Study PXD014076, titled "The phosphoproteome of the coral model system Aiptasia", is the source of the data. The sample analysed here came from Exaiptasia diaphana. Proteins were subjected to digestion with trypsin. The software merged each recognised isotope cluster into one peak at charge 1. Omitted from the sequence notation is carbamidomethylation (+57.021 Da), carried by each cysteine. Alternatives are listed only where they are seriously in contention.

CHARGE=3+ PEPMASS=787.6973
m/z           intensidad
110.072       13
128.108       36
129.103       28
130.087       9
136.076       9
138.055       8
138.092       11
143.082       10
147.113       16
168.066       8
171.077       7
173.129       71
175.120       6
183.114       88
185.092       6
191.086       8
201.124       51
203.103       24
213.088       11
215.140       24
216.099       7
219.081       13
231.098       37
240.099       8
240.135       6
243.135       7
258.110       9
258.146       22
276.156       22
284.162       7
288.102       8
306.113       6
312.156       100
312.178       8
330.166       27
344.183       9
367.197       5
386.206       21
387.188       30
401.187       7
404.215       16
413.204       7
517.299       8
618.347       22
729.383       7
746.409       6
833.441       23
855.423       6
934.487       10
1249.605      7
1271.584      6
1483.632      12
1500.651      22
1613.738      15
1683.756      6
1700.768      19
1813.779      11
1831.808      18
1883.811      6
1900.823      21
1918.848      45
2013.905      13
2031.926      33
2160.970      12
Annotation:
mz,ion
147.113,y1+
276.156,y2+
404.215,y3+
517.299,y4+
618.347,y5+
746.409,y6+
833.441,y7+
934.487,y8+
1249.605,y11+
1500.651,y13+
1613.738,y14+
1700.768,y15+
1831.808,y16+
1918.848,y17+
2031.926,y18+
2160.970,y19+
201.124,b2+
330.166,b3+
129.103,y1-H2O+
130.087,y1-NH3+
258.146,y2-H2O+
386.206,y3-H2O+
387.188,y3-NH3+
729.383,y6-NH3+
1483.632,y13-NH3+
1683.756,y15-NH3+
1900.823,y17-H2O+
2013.905,y18-H2O+
183.114,b2-H2O+
312.156,b3-H2O+
173.129,a2+
191.086,SM-CO internal
203.103,TE-CO internal
213.088,TE-H2O internal
215.140,TL internal
216.099,NT internal
219.081,SM internal
231.098,TE internal
240.099,QE-H2O internal
243.135,EL internal
258.110,QE internal
288.102,SMS-H2O internal
306.113,SMS internal
344.183,TEL internal
Proposed peptides:
  VTELSMSLNDSNNTSQTLQEK with a sodium ion in place of a proton (+21.982 Da); the site is not settled (very likely)
Protein: Rootletin-like coiled-coil domain-containing protein (A0A913X998); Location: 1782-1802; Protein's organism: Exaiptasia diaphana